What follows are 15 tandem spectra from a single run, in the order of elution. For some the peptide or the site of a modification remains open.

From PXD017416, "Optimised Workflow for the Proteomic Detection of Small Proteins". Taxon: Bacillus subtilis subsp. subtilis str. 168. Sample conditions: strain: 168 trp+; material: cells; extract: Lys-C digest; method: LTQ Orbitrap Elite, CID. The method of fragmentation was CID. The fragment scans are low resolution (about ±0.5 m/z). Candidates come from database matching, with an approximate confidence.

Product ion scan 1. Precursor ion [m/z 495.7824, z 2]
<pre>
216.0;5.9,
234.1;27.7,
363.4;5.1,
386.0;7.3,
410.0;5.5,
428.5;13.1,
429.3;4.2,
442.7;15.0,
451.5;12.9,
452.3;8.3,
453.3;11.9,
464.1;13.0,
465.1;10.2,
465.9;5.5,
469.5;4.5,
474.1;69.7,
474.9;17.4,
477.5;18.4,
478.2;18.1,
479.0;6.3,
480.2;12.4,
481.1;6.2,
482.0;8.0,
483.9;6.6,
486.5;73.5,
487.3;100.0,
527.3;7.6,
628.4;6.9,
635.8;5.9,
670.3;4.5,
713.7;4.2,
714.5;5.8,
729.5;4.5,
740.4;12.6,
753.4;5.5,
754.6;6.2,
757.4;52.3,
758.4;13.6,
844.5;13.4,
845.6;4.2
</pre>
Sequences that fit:
1) (carb)-RTLLTESK 70%
2) something unlisted 30%
Marked peaks: [(486.5, "parent-H2O^2+"), (757.4, "b6"), (234.1, "y2"), (758.4, "b6 isotope"), (844.5, "b7"), (464.1, "y4"), (740.4, "b6-NH3"), (527.3, "b4"), (628.4, "b5"), (216.0, "y2-H2O"), (729.5, "a6"), (845.6, "b7 isotope")]

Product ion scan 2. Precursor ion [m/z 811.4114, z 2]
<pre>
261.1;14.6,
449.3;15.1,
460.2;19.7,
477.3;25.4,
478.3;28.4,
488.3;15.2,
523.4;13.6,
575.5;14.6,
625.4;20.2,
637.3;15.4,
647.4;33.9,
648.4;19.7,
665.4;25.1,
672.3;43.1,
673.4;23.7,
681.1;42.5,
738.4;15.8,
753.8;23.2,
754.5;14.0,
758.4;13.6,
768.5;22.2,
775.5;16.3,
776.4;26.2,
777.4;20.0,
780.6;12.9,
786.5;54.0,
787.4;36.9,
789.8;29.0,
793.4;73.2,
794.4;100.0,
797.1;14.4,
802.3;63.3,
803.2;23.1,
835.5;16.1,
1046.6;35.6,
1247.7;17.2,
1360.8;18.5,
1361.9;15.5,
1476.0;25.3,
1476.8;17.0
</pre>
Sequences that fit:
1) RLC(cam)LENPYSNLNK isolated at M+1 99%
Matched intensity: 40%
Marked peaks: [(802.3, "parent-H2O^2+"), (786.5, "b6"), (672.3, "b5"), (681.1, "b11^2+"), (1046.6, "b8"), (673.4, "b5 isotope"), (768.5, "b6-H2O"), (1360.8, "b11"), (1247.7, "b10"), (835.5, "y7"), (738.4, "y6"), (1361.9, "b11 isotope"), (488.3, "y4"), (261.1, "y2"), (575.5, "y5"), (758.4, "a6")]

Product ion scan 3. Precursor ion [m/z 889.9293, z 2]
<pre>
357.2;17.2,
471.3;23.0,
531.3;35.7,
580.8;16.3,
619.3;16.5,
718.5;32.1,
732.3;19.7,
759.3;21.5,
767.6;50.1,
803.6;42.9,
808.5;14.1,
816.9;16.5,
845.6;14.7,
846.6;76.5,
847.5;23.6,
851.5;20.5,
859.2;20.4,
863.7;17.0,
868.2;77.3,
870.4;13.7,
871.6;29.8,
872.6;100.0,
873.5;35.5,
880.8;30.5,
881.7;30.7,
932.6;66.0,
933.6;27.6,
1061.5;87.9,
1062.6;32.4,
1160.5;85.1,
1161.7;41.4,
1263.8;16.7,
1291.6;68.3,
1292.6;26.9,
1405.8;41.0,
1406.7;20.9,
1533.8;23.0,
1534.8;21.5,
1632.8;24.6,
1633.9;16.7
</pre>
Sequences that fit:
1) (cam)-RQENFAEEVMNQVK 50%
2) RQE(cam)NFAEEVMNQVK 5%
3) something unlisted 45%
Too few site-determining ions to place the modification firmly.
Marked peaks (first sequence): [(1061.5, "b8"), (1160.5, "b9"), (1291.6, "b10"), (932.6, "b7"), (767.6, "b12^2+"), (803.6, "b6"), (1161.7, "b9 isotope"), (1405.8, "b11"), (531.3, "b8^2+"), (1062.6, "b8 isotope"), (718.5, "y6"), (880.8, "parent-H2O^2+"), (933.6, "b7 isotope"), (1292.6, "b10 isotope"), (1632.8, "b13"), (847.5, "y7"), (471.3, "b3"), (1533.8, "b12"), (1534.8, "b12 isotope"), (1406.7, "b11 isotope"), (732.3, "b5"), (357.2, "y3-NH3"), (1633.9, "b13 isotope"), (619.3, "y5"), (816.9, "b13^2+"), (580.8, "b9^2+")]

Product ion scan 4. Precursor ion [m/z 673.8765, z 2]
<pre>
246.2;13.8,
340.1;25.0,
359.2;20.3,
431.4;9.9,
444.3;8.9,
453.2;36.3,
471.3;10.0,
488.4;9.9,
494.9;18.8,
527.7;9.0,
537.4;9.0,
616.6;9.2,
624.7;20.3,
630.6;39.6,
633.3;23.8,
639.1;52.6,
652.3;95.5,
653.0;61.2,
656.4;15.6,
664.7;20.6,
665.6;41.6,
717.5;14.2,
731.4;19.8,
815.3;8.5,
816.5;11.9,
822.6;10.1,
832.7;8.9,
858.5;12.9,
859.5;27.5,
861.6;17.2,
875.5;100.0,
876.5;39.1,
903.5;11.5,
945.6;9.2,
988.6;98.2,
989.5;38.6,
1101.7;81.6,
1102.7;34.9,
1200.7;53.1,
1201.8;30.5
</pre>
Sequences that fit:
1) (carb)-IMRSVTQEIVK 75%
2) something unlisted 25%
Marked peaks: [(988.6, "b8"), (1101.7, "b9"), (1200.7, "b10"), (989.5, "b8 isotope"), (1102.7, "b9 isotope"), (1201.8, "b10 isotope"), (859.5, "b7"), (664.7, "parent-H2O^2+"), (359.2, "y3 or y6^2+"), (731.4, "b6"), (494.9, "b8^2+"), (717.5, "y6"), (246.2, "y2"), (816.5, "y7"), (903.5, "y8"), (471.3, "y4-NH3"), (488.4, "y4"), (616.6, "y5"), (444.3, "b3")]

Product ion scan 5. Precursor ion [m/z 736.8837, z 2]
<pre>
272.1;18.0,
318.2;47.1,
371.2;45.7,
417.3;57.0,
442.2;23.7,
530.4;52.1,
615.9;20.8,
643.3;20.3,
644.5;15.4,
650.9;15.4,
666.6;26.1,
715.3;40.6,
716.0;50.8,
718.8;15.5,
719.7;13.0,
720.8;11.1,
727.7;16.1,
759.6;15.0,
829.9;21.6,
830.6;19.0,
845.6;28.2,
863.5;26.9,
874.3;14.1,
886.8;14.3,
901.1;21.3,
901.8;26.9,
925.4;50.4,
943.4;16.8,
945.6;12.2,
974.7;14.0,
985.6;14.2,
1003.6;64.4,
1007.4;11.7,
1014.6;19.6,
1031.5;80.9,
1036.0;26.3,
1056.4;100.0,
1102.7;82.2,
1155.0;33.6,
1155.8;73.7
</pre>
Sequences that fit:
1) (carb)-EVVAGEDSLIVNGK 90%
Matched intensity: 61%
Marked peaks: [(1056.4, "b10"), (1102.7, "y11"), (1031.5, "y10"), (1155.8, "b11"), (417.3, "y4"), (530.4, "y5"), (925.4, "b9-H2O"), (318.2, "y3"), (371.2, "b3"), (845.6, "y8"), (442.2, "b4"), (643.3, "y6"), (1014.6, "y10-NH3"), (830.6, "b8"), (272.1, "b2"), (943.4, "b9"), (727.7, "parent-H2O^2+"), (650.9, "y13^2+"), (974.7, "y9")]

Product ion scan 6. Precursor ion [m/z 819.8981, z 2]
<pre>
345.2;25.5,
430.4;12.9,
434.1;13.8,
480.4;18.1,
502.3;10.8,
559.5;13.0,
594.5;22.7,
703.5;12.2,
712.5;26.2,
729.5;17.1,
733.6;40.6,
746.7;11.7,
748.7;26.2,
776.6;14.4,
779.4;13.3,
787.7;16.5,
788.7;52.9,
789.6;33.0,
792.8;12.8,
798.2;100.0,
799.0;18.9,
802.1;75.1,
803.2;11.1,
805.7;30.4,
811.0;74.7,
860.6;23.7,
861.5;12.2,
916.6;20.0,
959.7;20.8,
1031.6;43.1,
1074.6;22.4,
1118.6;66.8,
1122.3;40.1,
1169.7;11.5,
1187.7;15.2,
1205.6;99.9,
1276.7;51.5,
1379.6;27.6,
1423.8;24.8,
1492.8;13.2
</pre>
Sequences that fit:
1) (cam)-GTFASSDEDIEAVLK 45%
2) something unlisted 55%
Marked peaks: [(1205.6, "y11"), (811.0, "parent-H2O^2+"), (1118.6, "y10"), (1276.7, "y12"), (1031.6, "y9"), (1379.6, "b13"), (712.5, "y13^2+"), (345.2, "b3-H2O"), (1423.8, "y13"), (594.5, "y11-H2O^2+"), (916.6, "y8"), (787.7, "y7"), (434.1, "b4"), (1492.8, "b14"), (559.5, "y5"), (430.4, "y4"), (703.5, "y13-H2O^2+")]

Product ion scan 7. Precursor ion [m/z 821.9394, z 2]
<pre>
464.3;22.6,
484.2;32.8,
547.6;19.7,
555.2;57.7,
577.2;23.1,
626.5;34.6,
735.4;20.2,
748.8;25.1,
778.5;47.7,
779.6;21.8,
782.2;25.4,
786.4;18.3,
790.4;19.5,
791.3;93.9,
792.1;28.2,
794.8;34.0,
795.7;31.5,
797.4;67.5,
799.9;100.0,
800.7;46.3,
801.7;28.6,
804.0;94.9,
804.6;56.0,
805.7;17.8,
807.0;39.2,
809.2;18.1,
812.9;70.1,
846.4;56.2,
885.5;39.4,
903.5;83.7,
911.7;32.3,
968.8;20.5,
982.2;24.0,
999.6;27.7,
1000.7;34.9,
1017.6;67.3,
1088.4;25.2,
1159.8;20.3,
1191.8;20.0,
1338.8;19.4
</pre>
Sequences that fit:
1) (carb)-IVVEAANGPTTLEGTK 40%
2) something unlisted 60%
Marked peaks: [(903.5, "y9"), (812.9, "parent-H2O^2+"), (797.4, "b8"), (1017.6, "y10"), (555.2, "b5"), (846.4, "y8"), (626.5, "b6"), (484.2, "b4"), (1088.4, "y11"), (1159.8, "y12"), (1338.8, "b13")]

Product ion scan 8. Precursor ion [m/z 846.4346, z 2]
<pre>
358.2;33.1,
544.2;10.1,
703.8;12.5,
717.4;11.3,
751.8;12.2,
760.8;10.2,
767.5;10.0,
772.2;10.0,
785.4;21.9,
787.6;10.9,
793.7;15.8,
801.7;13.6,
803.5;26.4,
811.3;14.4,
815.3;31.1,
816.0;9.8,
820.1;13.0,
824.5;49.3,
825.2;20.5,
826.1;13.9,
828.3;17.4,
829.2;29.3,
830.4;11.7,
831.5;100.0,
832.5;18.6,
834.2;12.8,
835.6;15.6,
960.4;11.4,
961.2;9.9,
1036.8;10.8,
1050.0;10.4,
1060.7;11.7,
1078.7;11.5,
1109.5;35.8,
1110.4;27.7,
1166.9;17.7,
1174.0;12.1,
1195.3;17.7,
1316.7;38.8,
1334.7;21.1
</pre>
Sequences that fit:
1) (carb)-AGETVLGTSFQTVPGGK 40%
2) something unlisted 60%
Marked peaks: [(1316.7, "b13-H2O"), (358.2, "y4"), (1334.7, "b13"), (1078.7, "y11"), (760.8, "y15^2+"), (772.2, "b8")]

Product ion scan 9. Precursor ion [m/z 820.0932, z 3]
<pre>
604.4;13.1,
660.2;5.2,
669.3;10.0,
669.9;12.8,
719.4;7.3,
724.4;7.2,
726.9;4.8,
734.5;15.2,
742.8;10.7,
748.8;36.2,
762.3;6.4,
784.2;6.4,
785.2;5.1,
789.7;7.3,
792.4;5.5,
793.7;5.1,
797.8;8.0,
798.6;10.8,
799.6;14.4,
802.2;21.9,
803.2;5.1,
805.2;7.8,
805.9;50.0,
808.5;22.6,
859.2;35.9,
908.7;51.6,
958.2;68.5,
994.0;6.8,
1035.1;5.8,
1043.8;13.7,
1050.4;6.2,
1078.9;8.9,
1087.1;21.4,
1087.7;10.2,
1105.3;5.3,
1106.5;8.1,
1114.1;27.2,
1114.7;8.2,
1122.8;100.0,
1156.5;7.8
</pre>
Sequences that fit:
1) TIASK(carb)VVTYDFARLMDGATEVK 90%
Matched intensity: 61%
Marked peaks: [(1122.8, "y20^2+"), (958.2, "y17^2+"), (908.7, "y16^2+"), (748.8, "b13^2+ or y20^3+"), (859.2, "y15^2+"), (808.5, "y14^2+"), (1087.1, "y19^2+"), (799.6, "y14-H2O^2+"), (1043.8, "y18^2+"), (604.4, "y6"), (669.3, "y12^2+"), (805.2, "b14^2+"), (719.4, "y7"), (724.4, "b7-H2O"), (726.9, "y13^2+")]

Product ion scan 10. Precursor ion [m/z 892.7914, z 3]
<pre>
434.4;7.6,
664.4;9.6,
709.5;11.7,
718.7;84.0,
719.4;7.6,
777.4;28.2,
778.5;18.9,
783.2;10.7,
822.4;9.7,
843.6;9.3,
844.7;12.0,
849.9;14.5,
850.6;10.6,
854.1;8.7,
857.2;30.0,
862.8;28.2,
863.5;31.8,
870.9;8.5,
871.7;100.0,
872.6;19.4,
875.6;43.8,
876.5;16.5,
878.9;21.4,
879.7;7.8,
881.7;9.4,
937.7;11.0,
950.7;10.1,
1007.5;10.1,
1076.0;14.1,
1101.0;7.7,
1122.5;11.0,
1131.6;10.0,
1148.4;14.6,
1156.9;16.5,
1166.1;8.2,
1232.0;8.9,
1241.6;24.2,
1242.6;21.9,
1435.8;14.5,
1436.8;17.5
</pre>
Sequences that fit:
1) (carb)-LEIKPSADSGAEPYGDLIIETSSLK 30%
2) something unlisted 70%
Marked peaks: [(718.7, "y13^2+"), (777.4, "y7"), (1241.6, "b12"), (1242.6, "b12 isotope"), (1435.8, "y13"), (1076.0, "y21^2+"), (709.5, "y13-H2O^2+"), (1122.5, "b21^2+"), (783.2, "y14^2+"), (950.7, "b18^2+"), (1007.5, "b19^2+"), (664.4, "y6"), (434.4, "y4")]

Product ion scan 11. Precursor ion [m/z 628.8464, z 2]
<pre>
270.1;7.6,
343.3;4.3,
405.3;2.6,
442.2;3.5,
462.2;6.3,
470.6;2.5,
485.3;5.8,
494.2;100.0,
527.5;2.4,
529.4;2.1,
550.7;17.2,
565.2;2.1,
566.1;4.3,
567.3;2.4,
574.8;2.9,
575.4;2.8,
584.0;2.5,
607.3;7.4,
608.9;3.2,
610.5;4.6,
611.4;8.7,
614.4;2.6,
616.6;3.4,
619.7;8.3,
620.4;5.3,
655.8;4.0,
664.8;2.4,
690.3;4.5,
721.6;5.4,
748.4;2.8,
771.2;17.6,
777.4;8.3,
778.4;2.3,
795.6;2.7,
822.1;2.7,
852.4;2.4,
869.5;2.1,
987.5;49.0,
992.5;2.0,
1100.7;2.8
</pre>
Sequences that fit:
1) (carb)-LLPLSDLGSGGGK 85%
2) something unlisted 15%
Matched intensity: 65%
Marked peaks: [(494.2, "y11^2+"), (987.5, "y11"), (550.7, "y12^2+"), (619.7, "parent-H2O^2+"), (777.4, "y9"), (270.1, "b2"), (690.3, "y8"), (1100.7, "y12"), (575.4, "y7"), (795.6, "b7"), (405.3, "y5"), (852.4, "b8"), (778.4, "y9 isotope")]

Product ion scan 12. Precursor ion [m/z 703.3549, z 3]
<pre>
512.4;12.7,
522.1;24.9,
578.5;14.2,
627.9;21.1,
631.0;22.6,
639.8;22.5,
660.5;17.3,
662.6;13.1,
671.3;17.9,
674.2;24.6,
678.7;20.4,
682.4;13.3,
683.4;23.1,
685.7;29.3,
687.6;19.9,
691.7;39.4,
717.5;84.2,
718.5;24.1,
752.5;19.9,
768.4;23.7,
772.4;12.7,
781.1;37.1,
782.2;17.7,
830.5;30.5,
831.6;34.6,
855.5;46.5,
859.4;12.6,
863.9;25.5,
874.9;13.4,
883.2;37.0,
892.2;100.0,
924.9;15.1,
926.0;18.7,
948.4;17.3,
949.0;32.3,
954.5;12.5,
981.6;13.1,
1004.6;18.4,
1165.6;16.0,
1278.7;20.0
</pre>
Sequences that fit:
1) EETSTGFQLGDLIGDK(carb)LNK 80%
2) something unlisted 20%
Marked peaks: [(717.5, "y6"), (781.1, "y14^2+"), (831.6, "y15^2+"), (830.5, "y7"), (718.5, "y6 isotope"), (631.0, "b12-H2O^2+"), (639.8, "b12^2+"), (1278.7, "b12"), (687.6, "b13-H2O^2+"), (752.5, "y13^2+ or b7"), (926.0, "y17^2+"), (660.5, "y5"), (1165.6, "b11"), (924.9, "b17^2+"), (874.9, "y16^2+")]

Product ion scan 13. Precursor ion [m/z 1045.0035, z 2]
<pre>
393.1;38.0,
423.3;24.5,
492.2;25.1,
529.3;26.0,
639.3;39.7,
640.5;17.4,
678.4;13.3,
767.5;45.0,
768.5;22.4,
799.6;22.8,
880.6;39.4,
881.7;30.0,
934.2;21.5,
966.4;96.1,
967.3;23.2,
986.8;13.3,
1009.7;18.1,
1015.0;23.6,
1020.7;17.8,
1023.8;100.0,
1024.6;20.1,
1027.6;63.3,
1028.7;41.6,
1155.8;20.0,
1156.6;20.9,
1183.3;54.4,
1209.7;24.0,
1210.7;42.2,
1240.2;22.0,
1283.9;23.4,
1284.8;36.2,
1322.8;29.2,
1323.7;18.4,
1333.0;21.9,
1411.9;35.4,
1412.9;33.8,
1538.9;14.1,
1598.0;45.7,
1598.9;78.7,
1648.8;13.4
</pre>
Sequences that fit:
1) (carb)-DYAVWQQQFIQSELYK 80%
2) something unlisted 20%
Marked peaks: [(966.4, "y15^2+"), (1027.6, "y8"), (1598.0, "y12"), (767.5, "y6"), (1028.7, "y8 isotope"), (639.3, "y5"), (880.6, "y7"), (393.1, "b3"), (1411.9, "y11"), (1412.9, "y11 isotope"), (1322.8, "b10"), (492.2, "b4"), (423.3, "y3"), (1209.7, "b9"), (1283.9, "y10"), (799.6, "y12^2+"), (768.5, "y6 isotope"), (1155.8, "y9"), (1323.7, "b10 isotope"), (1009.7, "y8-H2O"), (640.5, "y5 isotope"), (1648.8, "b13-H2O"), (678.4, "b5")]

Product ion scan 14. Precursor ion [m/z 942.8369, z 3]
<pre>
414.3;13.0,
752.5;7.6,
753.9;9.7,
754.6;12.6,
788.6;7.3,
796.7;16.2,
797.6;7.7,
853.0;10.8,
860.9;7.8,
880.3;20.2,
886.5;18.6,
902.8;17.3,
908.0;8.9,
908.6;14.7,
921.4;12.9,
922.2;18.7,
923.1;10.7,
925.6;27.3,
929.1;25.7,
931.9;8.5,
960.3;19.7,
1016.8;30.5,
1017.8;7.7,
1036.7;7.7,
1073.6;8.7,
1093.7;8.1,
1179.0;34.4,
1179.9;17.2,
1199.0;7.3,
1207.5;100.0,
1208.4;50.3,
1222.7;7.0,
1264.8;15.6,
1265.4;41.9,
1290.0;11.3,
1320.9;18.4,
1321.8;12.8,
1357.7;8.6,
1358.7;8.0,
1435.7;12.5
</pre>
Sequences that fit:
1) IGQDGPNLLDVIRN(deam)GEAQFVINTLTK 98%
Matched intensity: 51%
Marked peaks: [(1207.5, "y22^2+"), (1179.0, "y21^2+"), (1016.8, "y18^2+"), (960.3, "y17^2+"), (886.5, "y24^3+"), (1320.9, "y12"), (902.8, "y16^2+"), (796.7, "y14^2+"), (1264.8, "y23^2+"), (908.6, "b9"), (414.3, "b4"), (1321.8, "y12 isotope"), (1435.7, "y13"), (853.0, "y15^2+"), (753.9, "b14^2+ or y20^3+"), (1357.7, "y25^2+"), (788.6, "y7")]

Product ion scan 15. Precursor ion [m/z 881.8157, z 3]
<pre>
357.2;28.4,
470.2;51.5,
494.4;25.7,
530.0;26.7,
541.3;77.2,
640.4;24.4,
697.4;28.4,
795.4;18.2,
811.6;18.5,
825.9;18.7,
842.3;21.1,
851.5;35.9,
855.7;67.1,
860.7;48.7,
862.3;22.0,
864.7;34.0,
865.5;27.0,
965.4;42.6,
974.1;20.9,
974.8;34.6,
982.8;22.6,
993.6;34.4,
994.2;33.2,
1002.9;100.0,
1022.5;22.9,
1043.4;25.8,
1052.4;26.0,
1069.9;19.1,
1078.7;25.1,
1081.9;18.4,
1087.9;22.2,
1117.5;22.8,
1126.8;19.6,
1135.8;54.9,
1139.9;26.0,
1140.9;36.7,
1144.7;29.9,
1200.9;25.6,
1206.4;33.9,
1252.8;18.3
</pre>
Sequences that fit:
1) (carb)-AEIIAVGSELLLGQIANTNAQFISK 90%
Matched intensity: 40%
Marked peaks: [(1002.9, "y19^2+"), (541.3, "b5"), (470.2, "b4"), (357.2, "b3"), (697.4, "b7"), (1052.4, "y20^2+"), (494.4, "y4"), (1200.9, "y23^2+"), (1078.7, "y21-H2O^2+"), (640.4, "b6"), (1022.5, "y9"), (1087.9, "y21^2+"), (974.1, "y18^2+"), (811.6, "b16^2+"), (1252.8, "b12")]